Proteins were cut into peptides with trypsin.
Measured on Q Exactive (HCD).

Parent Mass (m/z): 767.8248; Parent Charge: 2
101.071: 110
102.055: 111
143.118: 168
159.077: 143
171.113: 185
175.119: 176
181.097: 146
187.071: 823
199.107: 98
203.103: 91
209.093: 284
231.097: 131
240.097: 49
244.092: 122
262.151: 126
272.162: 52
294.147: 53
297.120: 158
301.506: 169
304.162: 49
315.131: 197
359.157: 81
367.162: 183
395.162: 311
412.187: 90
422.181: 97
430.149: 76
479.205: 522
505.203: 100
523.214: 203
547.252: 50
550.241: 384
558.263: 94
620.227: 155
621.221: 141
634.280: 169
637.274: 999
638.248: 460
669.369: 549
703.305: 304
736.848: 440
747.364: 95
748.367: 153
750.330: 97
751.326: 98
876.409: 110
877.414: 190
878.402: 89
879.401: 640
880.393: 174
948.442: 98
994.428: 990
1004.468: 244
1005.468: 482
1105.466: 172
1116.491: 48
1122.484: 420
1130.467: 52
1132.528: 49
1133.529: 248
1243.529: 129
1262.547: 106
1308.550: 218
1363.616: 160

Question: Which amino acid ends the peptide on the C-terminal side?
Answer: Arginine, R.

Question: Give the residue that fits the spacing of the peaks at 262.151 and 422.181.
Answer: A gap of 160.030 fits cysteine (C) with carbamidomethylation, residue mass 160.031.

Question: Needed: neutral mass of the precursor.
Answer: The neutral mass is 1533.635 Da, from (m/z − 1.00728) × 2.

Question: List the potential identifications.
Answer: EPGEQDLESAGC[Carbamidomethyl]SR
Confidence: 0.99

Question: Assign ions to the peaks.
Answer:
637.274  y_6
994.428  y_9
187.071  internal GE
879.401  y_8
479.205  y_4
638.248  b_6-H2O
1122.484  y_10
550.241  y_5
703.305  y_13++
209.093  b_2-H2O
1308.550  y_12
523.214  b_5-H2O
315.131  internal GEQ
175.119  y_1
1105.466  y_10-NH3
297.120  internal GEQ-H2O
159.077  internal SA
262.151  y_2
244.092  internal QD
102.055  a_1
101.071  immonium Q
199.107  a_2
751.326  b_7-H2O
422.181  y_3
Probably co-isolated: AVTEQGAELSNEER, charge 2, m/z 766.86; its peaks: b_2 171.113, b_3 272.162, y_2 304.162, y_4 547.252, y_5 634.280, y_6 747.364, y_7 876.409, y_9 1004.468, y_10 1132.528